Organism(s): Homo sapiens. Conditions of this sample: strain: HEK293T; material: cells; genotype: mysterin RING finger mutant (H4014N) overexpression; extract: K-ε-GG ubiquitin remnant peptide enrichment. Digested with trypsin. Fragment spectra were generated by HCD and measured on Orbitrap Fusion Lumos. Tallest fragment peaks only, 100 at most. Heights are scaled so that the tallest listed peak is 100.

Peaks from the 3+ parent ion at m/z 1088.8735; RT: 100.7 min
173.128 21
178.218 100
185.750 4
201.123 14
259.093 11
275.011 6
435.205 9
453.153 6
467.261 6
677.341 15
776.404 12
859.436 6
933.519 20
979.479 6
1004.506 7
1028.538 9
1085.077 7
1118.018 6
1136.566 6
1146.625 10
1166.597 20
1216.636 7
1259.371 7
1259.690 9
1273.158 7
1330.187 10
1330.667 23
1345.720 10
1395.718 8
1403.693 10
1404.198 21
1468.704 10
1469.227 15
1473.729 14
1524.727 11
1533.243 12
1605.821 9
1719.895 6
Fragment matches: y3 at 435.21 | y4 at 677.34 | y5 at 776.40 | y12 at 1473.73 | y14^2 at 859.44 | y21^2 at 1273.16 | y22^2 at 1330.19 | y23^2 at 1403.69 | b2 at 201.12 | a2 at 173.13 | y23^2 M+1 at 1404.20
Peptide matches:
  SLEEFNDVYLVTHLMGADLNNIVK(gg)C(cam)QK, probability 0.90
Explained intensity: 29%; Bond coverage: 9 of 26; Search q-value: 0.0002; Order not shown by the fragments: S1-L2, D7-H13, L14-M15, G16-I22, C25-K27